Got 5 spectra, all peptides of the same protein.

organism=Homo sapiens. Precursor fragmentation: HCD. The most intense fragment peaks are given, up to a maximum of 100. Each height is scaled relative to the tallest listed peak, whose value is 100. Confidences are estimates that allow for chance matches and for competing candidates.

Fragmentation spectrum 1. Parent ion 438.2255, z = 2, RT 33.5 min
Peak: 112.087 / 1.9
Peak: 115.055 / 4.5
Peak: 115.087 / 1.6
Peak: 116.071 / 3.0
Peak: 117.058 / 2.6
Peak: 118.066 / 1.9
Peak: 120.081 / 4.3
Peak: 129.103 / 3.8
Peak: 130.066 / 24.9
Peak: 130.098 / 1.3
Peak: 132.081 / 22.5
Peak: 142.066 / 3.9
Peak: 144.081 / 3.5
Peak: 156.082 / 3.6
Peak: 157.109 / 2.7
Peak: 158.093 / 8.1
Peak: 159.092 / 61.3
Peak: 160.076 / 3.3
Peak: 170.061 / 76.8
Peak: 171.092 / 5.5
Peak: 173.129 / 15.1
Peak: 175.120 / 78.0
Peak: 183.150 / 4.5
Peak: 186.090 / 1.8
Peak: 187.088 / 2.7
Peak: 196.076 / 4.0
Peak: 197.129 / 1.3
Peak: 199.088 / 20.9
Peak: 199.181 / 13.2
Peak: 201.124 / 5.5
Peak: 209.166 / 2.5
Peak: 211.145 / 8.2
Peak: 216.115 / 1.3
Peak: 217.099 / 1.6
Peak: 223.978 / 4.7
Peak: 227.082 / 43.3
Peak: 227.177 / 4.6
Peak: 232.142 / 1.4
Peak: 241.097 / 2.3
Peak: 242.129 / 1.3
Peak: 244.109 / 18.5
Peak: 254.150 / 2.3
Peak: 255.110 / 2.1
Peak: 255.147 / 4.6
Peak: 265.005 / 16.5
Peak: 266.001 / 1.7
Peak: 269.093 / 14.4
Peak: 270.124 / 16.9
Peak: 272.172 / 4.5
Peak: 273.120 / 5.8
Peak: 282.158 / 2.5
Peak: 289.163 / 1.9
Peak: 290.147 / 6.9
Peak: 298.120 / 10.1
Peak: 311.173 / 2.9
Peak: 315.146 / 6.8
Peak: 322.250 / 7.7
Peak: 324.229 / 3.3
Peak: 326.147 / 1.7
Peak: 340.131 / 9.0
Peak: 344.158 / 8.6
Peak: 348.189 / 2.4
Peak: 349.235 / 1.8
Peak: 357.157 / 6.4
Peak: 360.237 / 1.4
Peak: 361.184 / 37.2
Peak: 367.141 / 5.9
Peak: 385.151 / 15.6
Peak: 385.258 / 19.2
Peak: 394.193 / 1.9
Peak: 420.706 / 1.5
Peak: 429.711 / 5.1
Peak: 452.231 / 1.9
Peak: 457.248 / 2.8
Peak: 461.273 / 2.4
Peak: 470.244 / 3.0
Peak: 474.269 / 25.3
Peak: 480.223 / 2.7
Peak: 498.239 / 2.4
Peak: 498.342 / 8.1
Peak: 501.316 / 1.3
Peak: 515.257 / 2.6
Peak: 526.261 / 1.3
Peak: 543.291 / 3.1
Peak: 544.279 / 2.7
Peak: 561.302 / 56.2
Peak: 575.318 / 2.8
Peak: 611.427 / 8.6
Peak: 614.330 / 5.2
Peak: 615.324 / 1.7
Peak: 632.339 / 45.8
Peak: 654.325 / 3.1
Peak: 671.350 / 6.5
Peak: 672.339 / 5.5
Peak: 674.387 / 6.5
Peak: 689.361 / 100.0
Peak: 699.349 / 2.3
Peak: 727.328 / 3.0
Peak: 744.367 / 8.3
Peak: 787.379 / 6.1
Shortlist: {"WGASLADR": "99%"}
Interpreted peaks: 112.087 = immonium R-NH3, 157.109 = y(1)-H2O, 158.093 = y(1)-NH3, 159.092 = immonium W, 173.129 = internal-SL-CO, 175.120 = y(1), 201.124 = internal-SL, 216.115 = a(2), 244.109 = b(2), 273.120 = y(2)-NH3, 290.147 = y(2), 315.146 = b(3), 344.158 = y(3)-NH3, 361.184 = y(3), 429.711 = precursor-NH3²⁺, 474.269 = y(4), 543.291 = y(5)-H2O, 544.279 = y(5)-NH3, 561.302 = y(5), 614.330 = y(6)-H2O, 632.339 = y(6), 671.350 = y(7)-H2O, 672.339 = y(7)-NH3, 689.361 = y(7)

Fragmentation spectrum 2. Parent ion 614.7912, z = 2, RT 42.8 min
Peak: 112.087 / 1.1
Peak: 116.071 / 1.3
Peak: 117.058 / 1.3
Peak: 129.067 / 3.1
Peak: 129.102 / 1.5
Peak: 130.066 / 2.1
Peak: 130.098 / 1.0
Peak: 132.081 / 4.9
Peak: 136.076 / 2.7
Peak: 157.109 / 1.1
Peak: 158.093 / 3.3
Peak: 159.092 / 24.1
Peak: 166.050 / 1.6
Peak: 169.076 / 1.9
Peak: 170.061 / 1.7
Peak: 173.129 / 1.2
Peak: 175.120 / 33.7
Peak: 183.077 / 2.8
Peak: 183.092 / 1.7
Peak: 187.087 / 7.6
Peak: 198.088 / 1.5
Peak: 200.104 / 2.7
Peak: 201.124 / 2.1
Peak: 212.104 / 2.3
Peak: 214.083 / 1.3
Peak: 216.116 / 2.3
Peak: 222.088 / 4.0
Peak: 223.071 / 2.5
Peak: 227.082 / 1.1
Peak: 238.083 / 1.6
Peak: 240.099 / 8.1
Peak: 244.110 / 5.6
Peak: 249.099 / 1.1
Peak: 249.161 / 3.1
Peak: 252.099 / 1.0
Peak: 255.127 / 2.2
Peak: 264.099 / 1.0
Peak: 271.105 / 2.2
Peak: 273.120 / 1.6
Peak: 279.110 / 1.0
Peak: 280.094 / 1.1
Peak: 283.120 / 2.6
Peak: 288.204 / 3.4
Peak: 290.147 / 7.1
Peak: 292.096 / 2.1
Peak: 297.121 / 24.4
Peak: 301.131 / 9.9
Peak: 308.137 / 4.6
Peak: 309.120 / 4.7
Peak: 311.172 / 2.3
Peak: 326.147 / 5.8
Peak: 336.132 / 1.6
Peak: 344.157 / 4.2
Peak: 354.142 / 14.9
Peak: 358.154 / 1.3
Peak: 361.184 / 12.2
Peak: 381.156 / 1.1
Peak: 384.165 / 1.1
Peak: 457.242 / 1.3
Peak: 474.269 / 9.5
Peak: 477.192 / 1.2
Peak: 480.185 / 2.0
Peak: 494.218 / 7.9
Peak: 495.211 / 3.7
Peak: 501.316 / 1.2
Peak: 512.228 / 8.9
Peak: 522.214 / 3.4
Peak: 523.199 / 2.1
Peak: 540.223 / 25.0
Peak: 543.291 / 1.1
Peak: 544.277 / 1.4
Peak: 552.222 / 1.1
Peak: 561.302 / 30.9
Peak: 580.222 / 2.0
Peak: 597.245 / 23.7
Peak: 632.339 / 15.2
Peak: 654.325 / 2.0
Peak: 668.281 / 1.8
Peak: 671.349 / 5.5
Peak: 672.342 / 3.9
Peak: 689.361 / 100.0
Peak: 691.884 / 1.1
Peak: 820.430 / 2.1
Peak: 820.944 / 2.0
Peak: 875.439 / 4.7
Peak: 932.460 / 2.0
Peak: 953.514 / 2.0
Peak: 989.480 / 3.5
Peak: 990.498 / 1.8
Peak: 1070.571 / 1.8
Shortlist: {"[Gln->pyro-Glu]-QQGGWGASLADR": "99%"}
Interpreted peaks: 112.087 = immonium R-NH3, 129.067 = internal-GA, 157.109 = y(1)-H2O, 158.093 = y(1)-NH3, 159.092 = immonium W, 173.129 = internal-SL-CO, 175.120 = y(1), 201.124 = internal-SL, 212.104 = a(2), 216.116 = internal-GW-CO, 222.088 = b(2)-H2O, 223.071 = b(2)-NH3, 240.099 = b(2), 244.110 = internal-GW, 273.120 = y(2)-NH3, 279.110 = b(3)-H2O, 280.094 = b(3)-NH3, 290.147 = y(2), 297.121 = b(3), 301.131 = internal-GGW, 326.147 = a(4), 336.132 = b(4)-H2O, 344.157 = y(3)-NH3, 354.142 = b(4), 358.154 = internal-GGWG, 361.184 = y(3), 457.242 = y(4)-NH3, 474.269 = y(4), 512.228 = a(5), 522.214 = b(5)-H2O, 523.199 = b(5)-NH3, 540.223 = b(5), 543.291 = y(5)-H2O, 544.277 = y(5)-NH3, 561.302 = y(5), 580.222 = b(6)-NH3, 597.245 = b(6), 632.339 = y(6), 668.281 = b(7), 671.349 = y(7)-H2O, 689.361 = y(7), 875.439 = y(8), 932.460 = y(9), 989.480 = y(10)

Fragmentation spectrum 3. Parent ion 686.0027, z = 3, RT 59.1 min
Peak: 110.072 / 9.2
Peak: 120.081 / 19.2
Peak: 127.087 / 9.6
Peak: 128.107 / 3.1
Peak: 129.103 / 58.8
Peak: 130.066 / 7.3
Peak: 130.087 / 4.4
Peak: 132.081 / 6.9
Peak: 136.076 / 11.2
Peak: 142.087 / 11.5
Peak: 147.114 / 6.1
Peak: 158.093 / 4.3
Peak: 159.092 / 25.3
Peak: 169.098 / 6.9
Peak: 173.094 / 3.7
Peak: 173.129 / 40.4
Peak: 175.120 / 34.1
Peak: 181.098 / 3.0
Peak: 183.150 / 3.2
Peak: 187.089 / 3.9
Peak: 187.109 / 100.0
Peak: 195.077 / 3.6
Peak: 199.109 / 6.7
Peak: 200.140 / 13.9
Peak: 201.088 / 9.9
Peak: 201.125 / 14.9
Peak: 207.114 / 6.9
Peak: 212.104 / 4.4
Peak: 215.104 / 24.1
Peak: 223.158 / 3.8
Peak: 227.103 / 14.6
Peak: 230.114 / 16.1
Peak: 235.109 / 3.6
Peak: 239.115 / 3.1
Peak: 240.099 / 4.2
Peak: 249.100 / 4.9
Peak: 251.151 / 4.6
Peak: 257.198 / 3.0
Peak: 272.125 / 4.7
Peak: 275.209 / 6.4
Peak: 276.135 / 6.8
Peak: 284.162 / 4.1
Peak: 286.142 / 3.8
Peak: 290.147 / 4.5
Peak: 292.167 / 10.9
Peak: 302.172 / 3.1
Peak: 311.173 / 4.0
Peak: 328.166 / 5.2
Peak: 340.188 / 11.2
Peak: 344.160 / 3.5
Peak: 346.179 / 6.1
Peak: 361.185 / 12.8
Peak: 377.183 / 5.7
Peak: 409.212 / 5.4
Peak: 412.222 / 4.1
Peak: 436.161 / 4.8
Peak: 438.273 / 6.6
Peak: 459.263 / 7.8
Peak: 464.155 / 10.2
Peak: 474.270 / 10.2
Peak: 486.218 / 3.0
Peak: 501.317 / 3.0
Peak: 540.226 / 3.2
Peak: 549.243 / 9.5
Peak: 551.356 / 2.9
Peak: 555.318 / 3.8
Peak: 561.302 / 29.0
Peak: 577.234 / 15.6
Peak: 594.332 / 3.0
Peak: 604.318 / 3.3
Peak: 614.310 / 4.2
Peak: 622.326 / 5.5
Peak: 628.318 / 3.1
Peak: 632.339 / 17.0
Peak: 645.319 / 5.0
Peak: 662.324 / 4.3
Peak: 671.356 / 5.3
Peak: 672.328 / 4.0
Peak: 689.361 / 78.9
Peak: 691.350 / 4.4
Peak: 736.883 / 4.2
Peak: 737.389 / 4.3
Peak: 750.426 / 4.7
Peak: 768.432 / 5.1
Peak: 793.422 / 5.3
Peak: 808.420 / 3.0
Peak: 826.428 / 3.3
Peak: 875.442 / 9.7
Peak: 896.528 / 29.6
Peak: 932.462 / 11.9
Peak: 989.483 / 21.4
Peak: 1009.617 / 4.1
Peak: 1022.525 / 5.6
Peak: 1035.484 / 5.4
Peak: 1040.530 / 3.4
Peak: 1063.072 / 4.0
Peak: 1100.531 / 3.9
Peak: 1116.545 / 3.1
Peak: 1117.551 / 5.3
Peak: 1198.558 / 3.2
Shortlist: {"SITQFSFQQGGWGASLADR": "99%"}
Interpreted peaks: 120.081 = immonium F, 158.093 = y(1)-NH3, 159.092 = immonium W, 173.129 = a(2), 175.120 = y(1), 181.098 = y(3)²⁺, 201.125 = b(2), 284.162 = b(3)-H2O, 290.147 = y(2), 302.172 = b(3), 344.160 = y(3)-NH3, 361.185 = y(3), 377.183 = internal-TQF, 412.222 = b(4)-H2O, 474.270 = y(4), 561.302 = y(5), 632.339 = y(6), 671.356 = y(7)-H2O, 672.328 = y(7)-NH3, 689.361 = y(7), 875.442 = y(8), 932.462 = y(9), 989.483 = y(10), 1117.551 = y(11)

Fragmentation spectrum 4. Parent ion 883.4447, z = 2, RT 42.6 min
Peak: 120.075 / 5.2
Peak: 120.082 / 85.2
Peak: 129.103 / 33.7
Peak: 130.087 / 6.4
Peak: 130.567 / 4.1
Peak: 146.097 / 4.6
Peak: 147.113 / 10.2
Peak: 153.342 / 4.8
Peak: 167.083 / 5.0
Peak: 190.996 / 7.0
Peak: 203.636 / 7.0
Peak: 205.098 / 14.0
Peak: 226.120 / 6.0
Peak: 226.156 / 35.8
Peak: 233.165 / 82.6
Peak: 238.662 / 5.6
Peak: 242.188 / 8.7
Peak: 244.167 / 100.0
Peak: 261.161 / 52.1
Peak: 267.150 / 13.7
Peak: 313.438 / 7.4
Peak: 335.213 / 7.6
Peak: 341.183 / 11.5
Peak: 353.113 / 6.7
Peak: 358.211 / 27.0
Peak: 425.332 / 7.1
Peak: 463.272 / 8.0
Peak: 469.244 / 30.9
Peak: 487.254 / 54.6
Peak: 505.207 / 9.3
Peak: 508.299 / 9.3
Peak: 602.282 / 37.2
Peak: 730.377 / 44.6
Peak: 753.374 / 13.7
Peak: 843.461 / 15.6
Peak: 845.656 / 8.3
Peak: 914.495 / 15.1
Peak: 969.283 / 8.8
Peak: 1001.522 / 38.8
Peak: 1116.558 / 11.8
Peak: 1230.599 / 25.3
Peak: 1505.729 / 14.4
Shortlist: {"IFFGANDSALKDENPK": "99%"}
Interpreted peaks: 120.082 = immonium F, 129.103 = y(1)-H2O, 130.087 = y(1)-NH3, 147.113 = y(1), 205.098 = internal-FG, 226.156 = y(2)-H2O, 233.165 = a(2), 242.188 = internal-LK, 244.167 = y(2), 261.161 = b(2), 341.183 = y(3)-NH3, 358.211 = y(3), 469.244 = y(4)-H2O, 487.254 = y(4), 602.282 = y(5), 730.377 = y(6), 753.374 = y(14)²⁺, 843.461 = y(7), 914.495 = y(8), 1001.522 = y(9), 1116.558 = y(10), 1230.599 = y(11), 1505.729 = y(14)

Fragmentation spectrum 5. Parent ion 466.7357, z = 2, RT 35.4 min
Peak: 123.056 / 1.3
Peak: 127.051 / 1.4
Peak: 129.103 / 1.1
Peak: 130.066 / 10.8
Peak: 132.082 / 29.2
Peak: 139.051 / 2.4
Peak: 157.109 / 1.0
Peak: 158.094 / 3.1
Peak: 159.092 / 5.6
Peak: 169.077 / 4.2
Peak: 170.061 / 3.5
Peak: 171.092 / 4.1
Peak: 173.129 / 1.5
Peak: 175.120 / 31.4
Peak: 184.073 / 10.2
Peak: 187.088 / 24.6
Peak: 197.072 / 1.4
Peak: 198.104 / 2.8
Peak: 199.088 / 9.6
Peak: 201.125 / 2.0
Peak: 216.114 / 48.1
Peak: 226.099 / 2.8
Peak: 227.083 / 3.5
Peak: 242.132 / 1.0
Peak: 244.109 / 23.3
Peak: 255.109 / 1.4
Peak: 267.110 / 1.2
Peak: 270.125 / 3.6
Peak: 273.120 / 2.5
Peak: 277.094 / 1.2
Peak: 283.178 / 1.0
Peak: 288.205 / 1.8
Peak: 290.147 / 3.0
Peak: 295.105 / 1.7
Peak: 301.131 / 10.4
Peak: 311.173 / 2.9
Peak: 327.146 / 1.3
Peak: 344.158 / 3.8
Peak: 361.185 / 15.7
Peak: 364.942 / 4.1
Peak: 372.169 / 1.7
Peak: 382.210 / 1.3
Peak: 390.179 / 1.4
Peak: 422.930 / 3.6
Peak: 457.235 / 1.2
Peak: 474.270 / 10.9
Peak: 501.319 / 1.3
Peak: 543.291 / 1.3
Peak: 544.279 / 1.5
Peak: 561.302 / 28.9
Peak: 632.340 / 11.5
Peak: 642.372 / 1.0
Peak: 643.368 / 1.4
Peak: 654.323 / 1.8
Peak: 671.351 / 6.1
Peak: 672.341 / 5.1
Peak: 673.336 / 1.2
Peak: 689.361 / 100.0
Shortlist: {"GWGASLADR": "99%"}
Interpreted peaks: 157.109 = y(1)-H2O, 158.094 = y(1)-NH3, 159.092 = immonium W, 173.129 = internal-SL-CO, 175.120 = y(1), 201.125 = internal-SL, 216.114 = a(2), 226.099 = b(2)-H2O, 244.109 = b(2), 273.120 = y(2)-NH3, 290.147 = y(2), 301.131 = b(3), 344.158 = y(3)-NH3, 361.185 = y(3), 372.169 = b(4), 474.270 = y(4), 543.291 = y(5)-H2O, 544.279 = y(5)-NH3, 561.302 = y(5), 632.340 = y(6), 671.351 = y(7)-H2O, 672.341 = y(7)-NH3, 689.361 = y(7)

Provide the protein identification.
Isoamyl acetate-hydrolyzing esterase 1 homolog (IAH1, Q2TAA2).

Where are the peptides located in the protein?
SITQFSFQQGGWGASLADR (24-42), QQGGWGASLADR (31-42), GWGASLADR (34-42), WGASLADR (35-42), IFFGANDSALKDENPK (84-99).

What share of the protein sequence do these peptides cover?
The peptides cover 35 of the 248 residues, i.e. 14%.